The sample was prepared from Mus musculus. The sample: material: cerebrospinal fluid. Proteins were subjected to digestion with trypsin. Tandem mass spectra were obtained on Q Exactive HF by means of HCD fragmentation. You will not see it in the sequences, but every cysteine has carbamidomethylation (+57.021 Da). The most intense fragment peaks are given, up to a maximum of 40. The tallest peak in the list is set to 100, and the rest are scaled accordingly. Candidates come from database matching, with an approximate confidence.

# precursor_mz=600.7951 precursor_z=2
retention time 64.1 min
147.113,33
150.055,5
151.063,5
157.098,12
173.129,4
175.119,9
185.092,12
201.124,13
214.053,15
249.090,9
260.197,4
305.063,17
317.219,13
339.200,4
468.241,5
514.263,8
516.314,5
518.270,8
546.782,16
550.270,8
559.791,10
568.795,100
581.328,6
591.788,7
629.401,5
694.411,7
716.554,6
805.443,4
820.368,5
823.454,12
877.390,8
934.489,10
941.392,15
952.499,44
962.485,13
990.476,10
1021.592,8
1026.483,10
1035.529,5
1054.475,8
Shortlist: {"TM(ox)EEILEGLK + a sodium ion in place of a proton (+21.982 Da) (site open)": "probable"}
What each peak is: {"147.113": "y1", "185.092": "b2-CH4SO", "249.090": "b2", "260.197": "y2", "317.219": "y3", "339.200": "y6-NH3^2", "468.241": "y4", "518.270": "y9-CH4SO^2", "550.270": "y9^2", "568.795": "precursor-CH4SO^2", "581.328": "y5", "591.788": "precursor-H2O^2", "694.411": "y6", "805.443": "y7-H2O", "820.368": "b7-CH4SO", "823.454": "y7", "877.390": "b8-CH4SO", "934.489": "y8-H2O", "941.392": "b8", "952.499": "y8", "990.476": "b9-CH4SO", "1026.483": "a9", "1035.529": "y9-CH4SO", "1054.475": "b9"}